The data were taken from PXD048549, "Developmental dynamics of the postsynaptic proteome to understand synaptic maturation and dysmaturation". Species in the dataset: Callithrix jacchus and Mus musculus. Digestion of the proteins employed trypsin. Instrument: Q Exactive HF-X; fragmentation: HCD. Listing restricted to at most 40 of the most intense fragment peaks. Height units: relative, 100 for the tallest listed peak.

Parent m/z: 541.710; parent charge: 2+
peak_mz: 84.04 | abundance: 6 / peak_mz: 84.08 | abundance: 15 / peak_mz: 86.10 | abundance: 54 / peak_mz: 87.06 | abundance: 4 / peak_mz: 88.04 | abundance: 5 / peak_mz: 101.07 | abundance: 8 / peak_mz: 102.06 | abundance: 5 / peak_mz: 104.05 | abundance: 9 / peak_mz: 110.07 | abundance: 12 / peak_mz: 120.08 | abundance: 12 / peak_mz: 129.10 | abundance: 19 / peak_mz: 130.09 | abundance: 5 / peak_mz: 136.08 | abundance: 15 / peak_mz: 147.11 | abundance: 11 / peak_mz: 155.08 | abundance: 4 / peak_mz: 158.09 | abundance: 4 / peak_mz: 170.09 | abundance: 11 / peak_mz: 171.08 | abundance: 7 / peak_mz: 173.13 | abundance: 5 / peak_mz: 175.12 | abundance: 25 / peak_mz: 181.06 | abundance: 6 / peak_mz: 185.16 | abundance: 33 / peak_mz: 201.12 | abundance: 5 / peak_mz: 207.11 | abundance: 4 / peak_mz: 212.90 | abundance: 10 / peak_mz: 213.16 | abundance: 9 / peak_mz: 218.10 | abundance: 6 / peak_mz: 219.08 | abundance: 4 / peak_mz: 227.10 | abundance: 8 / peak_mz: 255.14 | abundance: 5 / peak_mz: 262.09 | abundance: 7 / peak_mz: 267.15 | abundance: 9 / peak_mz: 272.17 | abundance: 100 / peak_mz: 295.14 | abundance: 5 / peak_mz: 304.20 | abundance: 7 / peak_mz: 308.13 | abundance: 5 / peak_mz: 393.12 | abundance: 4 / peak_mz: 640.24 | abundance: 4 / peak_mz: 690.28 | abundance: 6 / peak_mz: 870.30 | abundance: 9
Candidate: NM(+15.99)MAAC(+58.01)DPR 50% / NMM(+15.99)AAC(+58.01)DPR 35%
Precursor neutral mass: 1081.405 Da
Matched peaks for the first candidate: 175.12 is y1; 272.17 is y2; 262.09 is b2; 393.12 is b3; 158.09 is y1-NH3; 255.14 is y2-NH3; 87.06 is a1; 88.04 is D immonium; 104.05 is M immonium